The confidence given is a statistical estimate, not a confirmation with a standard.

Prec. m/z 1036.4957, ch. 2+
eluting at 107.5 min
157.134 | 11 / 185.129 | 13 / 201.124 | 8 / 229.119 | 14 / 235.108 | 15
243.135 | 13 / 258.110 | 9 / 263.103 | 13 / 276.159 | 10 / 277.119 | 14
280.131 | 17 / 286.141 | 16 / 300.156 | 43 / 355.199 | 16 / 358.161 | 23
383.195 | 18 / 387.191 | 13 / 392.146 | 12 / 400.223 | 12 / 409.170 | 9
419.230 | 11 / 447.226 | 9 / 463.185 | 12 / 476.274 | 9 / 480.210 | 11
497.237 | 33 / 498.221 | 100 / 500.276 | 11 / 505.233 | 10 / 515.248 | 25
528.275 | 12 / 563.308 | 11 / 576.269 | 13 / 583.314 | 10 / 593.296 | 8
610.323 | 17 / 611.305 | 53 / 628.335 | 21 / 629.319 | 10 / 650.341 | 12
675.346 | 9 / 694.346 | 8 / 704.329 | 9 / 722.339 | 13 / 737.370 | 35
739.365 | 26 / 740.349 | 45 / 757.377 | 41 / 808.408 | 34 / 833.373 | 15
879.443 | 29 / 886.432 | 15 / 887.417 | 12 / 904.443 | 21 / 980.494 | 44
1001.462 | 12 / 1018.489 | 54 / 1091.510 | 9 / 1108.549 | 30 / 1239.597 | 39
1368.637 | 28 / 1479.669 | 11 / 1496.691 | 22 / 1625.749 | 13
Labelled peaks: y2 (276.159) | y4 (476.274) | y5 (563.308) | y6 (650.341) | y7 (737.370) | y8 (808.408) | y9 (879.443) | y10 (980.494) | y11 (1108.549) | y12 (1239.597) | y13 (1368.637) | y14 (1496.691) | y15 (1625.749) | b2 (185.129) | b3 (300.156) | b4 (447.226) | b5 (576.269) | b6 (704.329) | b7 (833.373) | y14-NH3 (1479.669) | y14-NH3 2+ (740.349) | a2 (157.134) | a4 (419.230) | internal DFE (392.146) | internal LDFE (505.233)
Interpretation: ALDFEQEMQTAASSSSIEK - 0.45 or ALDFEQEMQTAASSSSLEK - 0.45
Leucine and isoleucine cannot be told apart here.

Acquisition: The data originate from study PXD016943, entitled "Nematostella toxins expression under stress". Sampled organism(s): Nematostella vectensis. The sample: material: whole polyps (3 females pooled); strain: North Carolina population; treatment: control (20 °C, normal conditions). Cleavage enzyme: trypsin. Mass spectrometer Q Exactive, fragmentation HCD.